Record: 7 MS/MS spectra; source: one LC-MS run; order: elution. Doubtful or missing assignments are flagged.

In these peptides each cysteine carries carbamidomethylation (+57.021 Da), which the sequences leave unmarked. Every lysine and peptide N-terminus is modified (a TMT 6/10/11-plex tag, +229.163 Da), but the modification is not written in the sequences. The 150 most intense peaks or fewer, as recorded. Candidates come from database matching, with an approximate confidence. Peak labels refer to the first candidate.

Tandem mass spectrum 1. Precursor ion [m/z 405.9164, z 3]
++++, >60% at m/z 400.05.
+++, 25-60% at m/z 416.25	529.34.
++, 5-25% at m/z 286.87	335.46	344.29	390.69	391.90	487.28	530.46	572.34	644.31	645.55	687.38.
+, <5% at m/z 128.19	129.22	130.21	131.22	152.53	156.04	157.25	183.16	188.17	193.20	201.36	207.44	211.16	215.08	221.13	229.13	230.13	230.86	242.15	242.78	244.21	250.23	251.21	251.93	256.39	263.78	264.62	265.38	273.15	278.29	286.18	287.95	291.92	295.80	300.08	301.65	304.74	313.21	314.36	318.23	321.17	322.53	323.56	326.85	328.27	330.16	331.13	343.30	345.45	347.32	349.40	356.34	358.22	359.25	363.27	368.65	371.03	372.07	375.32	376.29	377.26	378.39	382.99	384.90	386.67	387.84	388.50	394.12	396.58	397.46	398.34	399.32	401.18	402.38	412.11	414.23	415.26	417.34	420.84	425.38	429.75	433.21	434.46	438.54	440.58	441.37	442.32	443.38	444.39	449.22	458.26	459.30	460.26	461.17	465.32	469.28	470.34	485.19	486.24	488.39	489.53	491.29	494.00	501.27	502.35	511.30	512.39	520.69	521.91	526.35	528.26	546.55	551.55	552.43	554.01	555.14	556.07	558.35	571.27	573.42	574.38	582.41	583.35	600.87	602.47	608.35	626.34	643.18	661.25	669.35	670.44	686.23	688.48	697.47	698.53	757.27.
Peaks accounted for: {"376.29": "y1", "459.30": "y2", "230.13": "y2++", "572.34": "y3", "286.87": "y3++", "687.38": "y4", "344.29": "y4++", "416.25": "b2", "529.34": "b3", "644.31": "b4", "420.84": "b6++", "391.90": "y5-H2O++", "400.05": "prec-H2O+++", "377.26": "y1 isotope", "417.34": "b2 isotope", "460.26": "y2 isotope", "530.46": "b3 isotope", "573.42": "y3 isotope", "688.48": "y4 isotope"}
Interpretation: ADIDLT(-18.01)K
Confidence in the match: 0.80
Close rivals: ADLDIT(-18.01)K 0.05
Leucine and isoleucine cannot be told apart here.

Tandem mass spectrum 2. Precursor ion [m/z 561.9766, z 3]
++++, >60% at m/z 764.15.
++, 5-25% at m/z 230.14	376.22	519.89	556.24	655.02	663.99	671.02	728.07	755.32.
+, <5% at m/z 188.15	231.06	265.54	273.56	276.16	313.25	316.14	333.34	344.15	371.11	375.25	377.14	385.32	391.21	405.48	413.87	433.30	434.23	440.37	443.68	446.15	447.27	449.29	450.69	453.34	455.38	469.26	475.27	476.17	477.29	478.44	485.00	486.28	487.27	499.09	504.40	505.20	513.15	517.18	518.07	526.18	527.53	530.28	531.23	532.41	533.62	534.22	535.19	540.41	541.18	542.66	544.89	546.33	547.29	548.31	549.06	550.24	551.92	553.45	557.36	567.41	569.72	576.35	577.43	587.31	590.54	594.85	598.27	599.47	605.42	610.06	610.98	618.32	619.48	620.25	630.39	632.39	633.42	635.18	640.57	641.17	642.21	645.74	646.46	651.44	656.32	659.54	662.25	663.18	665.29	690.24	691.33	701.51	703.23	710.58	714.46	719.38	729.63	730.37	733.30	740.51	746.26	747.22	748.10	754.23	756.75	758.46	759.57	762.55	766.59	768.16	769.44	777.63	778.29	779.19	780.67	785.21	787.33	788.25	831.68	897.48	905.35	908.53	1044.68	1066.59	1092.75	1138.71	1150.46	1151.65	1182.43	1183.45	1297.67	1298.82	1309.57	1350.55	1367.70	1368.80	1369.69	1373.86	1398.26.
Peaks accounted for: {"376.22": "y1", "618.32": "y3", "605.42": "y8++", "671.02": "y9++", "344.15": "b1", "546.33": "b3", "533.62": "b7++", "655.02": "b9++", "556.24": "prec-H2O+++", "377.14": "y1 isotope", "547.29": "b3 isotope", "619.48": "y3 isotope"}
Interpretation: NMAIQQELEK with a sodium ion in place of a proton (+21.982 Da); the site is not settled
Confidence in the match: 0.40
Close rivals: anything else 0.60

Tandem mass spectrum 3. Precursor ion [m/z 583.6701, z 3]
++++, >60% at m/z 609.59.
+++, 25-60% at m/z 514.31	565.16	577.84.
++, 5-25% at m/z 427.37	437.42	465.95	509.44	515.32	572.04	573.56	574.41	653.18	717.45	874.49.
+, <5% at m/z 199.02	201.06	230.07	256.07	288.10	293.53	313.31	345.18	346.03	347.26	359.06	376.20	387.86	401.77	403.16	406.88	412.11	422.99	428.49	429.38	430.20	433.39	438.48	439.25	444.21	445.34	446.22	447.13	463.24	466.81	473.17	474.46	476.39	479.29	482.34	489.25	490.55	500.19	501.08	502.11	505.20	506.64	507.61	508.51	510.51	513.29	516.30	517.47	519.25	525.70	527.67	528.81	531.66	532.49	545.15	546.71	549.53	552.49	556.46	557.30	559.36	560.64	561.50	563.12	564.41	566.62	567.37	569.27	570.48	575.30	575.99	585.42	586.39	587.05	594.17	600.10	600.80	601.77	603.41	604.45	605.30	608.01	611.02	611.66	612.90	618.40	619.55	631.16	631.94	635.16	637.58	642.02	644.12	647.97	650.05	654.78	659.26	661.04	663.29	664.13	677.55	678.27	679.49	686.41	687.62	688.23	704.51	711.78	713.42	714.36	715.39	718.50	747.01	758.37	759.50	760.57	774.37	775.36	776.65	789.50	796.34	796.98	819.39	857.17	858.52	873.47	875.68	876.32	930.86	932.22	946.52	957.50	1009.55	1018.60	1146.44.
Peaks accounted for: {"376.20": "y1", "717.45": "b5", "774.37": "b6", "873.47": "b7", "437.42": "b7++", "465.95": "b8++", "509.44": "b9++", "573.56": "b10++", "609.59": "b11++", "644.12": "b12++", "687.62": "b13++", "445.34": "y2-H2O", "514.31": "y3-H2O", "565.16": "b10-H2O++ or b10-NH3++", "577.84": "prec-H2O+++", "446.22": "y2-H2O isotope", "515.32": "y3-H2O isotope", "718.50": "b5 isotope", "775.36": "b6 isotope"}
Interpretation: GFALVGVGSEAS(-18.01)SK
Confidence in the match: 0.50
Close rivals: GFALVGVGSEASS(-18.01)K 0.35
The fragments leave the site open.

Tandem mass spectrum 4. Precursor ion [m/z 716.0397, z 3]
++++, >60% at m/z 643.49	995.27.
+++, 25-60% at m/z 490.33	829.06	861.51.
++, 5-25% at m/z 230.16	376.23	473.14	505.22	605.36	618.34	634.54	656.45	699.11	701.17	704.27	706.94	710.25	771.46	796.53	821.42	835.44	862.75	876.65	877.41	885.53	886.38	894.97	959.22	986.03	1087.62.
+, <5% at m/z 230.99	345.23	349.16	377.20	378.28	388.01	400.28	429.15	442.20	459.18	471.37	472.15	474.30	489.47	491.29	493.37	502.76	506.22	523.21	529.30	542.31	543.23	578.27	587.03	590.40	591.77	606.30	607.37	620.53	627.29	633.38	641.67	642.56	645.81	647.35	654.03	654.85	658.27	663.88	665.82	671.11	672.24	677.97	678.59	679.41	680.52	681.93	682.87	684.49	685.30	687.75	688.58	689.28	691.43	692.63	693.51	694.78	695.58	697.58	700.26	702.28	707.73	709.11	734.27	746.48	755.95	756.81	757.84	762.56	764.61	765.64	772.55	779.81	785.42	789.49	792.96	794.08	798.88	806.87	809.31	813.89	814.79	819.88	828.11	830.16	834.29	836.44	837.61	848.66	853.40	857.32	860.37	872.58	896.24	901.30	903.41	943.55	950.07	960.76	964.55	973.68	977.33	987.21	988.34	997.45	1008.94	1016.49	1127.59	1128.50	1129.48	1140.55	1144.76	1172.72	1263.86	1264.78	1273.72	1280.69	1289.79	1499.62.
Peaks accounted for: {"376.23": "y1", "490.33": "y2", "605.36": "y3", "835.44": "y5", "543.23": "y7++", "587.03": "y8++", "643.49": "y9++", "701.17": "y10++", "821.42": "y12++", "885.53": "y13++", "505.22": "b2", "618.34": "b3", "861.51": "b5", "656.45": "b9++", "706.94": "b10++", "771.46": "b11++", "829.06": "b12++", "886.38": "b13++", "819.88": "b12-H2O++", "710.25": "prec-H2O+++", "491.29": "y2 isotope", "506.22": "b2 isotope", "606.30": "y3 isotope", "836.44": "y5 isotope"}
Interpretation: FQIQDISVETEDNK with a sodium ion in place of a proton (+21.982 Da) (unlocalised)
Confidence in the match: 0.90

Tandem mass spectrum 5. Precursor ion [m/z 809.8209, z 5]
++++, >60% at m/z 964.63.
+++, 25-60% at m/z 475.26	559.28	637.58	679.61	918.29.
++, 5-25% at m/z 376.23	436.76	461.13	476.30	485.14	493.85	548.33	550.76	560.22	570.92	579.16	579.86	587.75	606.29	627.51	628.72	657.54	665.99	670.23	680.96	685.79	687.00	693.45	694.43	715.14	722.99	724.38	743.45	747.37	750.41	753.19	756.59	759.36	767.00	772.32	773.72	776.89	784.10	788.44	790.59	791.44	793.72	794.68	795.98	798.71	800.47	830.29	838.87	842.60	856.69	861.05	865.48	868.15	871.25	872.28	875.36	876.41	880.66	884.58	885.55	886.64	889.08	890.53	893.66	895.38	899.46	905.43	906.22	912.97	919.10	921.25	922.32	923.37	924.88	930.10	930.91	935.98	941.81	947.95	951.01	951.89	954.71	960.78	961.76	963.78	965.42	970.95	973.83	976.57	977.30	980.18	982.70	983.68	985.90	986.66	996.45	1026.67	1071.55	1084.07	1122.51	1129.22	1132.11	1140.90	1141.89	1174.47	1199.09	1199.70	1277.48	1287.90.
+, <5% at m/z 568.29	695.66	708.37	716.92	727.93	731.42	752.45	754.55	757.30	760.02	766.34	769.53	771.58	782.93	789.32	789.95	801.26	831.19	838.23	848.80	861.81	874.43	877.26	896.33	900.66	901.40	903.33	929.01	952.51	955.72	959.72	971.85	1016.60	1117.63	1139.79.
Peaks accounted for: {"376.23": "y1", "475.26": "y2", "606.29": "y3", "693.45": "y4", "679.61": "y11++", "722.99": "y12++", "930.10": "y16++", "548.33": "b4", "759.36": "b6", "872.28": "b7", "1117.63": "b9", "559.28": "b9++", "637.58": "b11++", "985.90": "b19++", "476.30": "y2 isotope"}
Interpretation: SGSSPNLNMGVGGPGQVMASQAQQSSPGLGLINSMVK at M+1
Confidence in the match: 0.85
Close rivals: anything else 0.15

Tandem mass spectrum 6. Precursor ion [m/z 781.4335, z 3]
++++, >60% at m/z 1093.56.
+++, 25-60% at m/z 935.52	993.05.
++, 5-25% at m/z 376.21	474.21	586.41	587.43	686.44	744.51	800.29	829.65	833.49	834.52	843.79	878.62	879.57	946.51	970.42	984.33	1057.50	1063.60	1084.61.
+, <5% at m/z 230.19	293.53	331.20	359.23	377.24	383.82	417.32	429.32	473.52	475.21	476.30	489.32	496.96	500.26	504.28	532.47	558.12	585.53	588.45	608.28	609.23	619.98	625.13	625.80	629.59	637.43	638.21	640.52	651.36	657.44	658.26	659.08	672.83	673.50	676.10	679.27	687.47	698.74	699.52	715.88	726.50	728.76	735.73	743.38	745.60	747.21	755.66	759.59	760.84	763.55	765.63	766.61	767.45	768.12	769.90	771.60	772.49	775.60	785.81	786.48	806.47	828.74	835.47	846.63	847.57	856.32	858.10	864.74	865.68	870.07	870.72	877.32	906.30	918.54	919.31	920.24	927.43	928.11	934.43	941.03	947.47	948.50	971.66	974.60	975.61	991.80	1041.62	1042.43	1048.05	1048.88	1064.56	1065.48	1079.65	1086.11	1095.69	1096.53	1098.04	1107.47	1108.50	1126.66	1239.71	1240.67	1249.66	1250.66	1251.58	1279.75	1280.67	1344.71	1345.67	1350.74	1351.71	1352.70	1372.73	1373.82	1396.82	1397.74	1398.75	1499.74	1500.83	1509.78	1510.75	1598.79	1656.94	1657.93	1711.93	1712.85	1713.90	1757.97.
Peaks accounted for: {"376.21": "y1", "586.41": "y3", "657.44": "y4", "744.51": "y5", "496.96": "y7++", "1063.60": "y8", "532.47": "y8++", "1249.66": "y9", "625.80": "y9++", "1396.82": "y10", "698.74": "y10++", "755.66": "y11++", "935.52": "y14++", "359.23": "b1", "474.21": "b2", "686.44": "b4", "833.49": "b5", "946.51": "b6", "1093.56": "b7", "800.29": "b11++", "775.60": "prec-H2O+++", "377.24": "y1 isotope", "475.21": "b2 isotope", "658.26": "y4 isotope", "687.47": "b4 isotope", "745.60": "y5 isotope", "947.47": "b6 isotope", "1064.56": "y8 isotope", "1250.66": "y9 isotope", "1397.74": "y10 isotope"}
Interpretation: EDLVFIFWAPESAPLK with a sodium ion in place of a proton (+21.982 Da); the site is not settled
Confidence in the match: 0.90

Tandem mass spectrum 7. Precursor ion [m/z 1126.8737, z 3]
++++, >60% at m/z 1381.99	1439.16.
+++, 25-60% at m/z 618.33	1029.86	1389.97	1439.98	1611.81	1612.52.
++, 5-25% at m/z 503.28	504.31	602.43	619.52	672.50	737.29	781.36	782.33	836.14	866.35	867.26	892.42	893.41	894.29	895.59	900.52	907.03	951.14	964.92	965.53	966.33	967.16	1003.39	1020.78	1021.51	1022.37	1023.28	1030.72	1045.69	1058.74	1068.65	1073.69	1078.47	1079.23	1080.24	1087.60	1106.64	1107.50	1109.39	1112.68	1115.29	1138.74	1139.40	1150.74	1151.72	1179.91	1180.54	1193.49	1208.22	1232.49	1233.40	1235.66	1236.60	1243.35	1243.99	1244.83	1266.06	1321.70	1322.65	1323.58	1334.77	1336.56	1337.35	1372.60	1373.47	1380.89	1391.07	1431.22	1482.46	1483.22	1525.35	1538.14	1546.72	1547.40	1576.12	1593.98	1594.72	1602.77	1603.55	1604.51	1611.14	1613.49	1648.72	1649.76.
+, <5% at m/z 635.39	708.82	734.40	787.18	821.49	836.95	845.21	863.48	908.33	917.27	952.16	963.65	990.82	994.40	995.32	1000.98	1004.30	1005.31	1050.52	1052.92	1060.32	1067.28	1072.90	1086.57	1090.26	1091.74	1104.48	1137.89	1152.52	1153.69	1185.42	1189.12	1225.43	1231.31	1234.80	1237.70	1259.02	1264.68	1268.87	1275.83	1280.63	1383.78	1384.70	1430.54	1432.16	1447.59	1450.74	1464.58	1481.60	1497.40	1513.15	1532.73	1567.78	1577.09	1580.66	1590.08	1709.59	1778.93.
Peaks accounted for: {"821.49": "y6", "892.42": "y7", "1021.51": "y8", "900.52": "y15++", "1029.86": "y17++", "1439.16": "y25++", "503.28": "b3", "618.33": "b4", "781.36": "b5", "965.53": "b7", "1321.70": "b11", "1450.74": "b12", "1058.74": "b18++", "1115.29": "b19++", "1179.91": "b20++", "1243.99": "b21++", "619.52": "b4 isotope", "893.41": "y7 isotope", "1022.37": "y8 isotope", "1322.65": "b11 isotope"}
Interpretation: TGDDYIAIGADEEELGSQIEEAIYQEIR with a sodium ion in place of a proton (+21.982 Da); the site is not settled
Confidence in the match: 0.40
Close rivals: anything else 0.60

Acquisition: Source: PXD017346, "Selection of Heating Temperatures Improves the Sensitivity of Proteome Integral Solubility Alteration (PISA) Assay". The sample is from Homo sapiens. The study evaluates how the choice of heating temperatures affects the sensitivity of the proteome integral solubility alteration (PISA) thermal shift assay. Human cell line lysate was treated with a ligand (here 10 mM NAD) or control, heated at selected temperatures (52 and 54 °C), and the soluble fractions were compared by TMT-based quantitative proteomics. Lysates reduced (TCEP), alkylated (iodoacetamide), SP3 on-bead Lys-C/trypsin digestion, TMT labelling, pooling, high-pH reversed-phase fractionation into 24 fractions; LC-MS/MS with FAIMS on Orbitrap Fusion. For digestion, trypsin was used. The peptide ions were fragmented by CID; the mass spectrometer was Orbitrap Fusion. Fragment masses are of low resolution, good to about 0.5 m/z.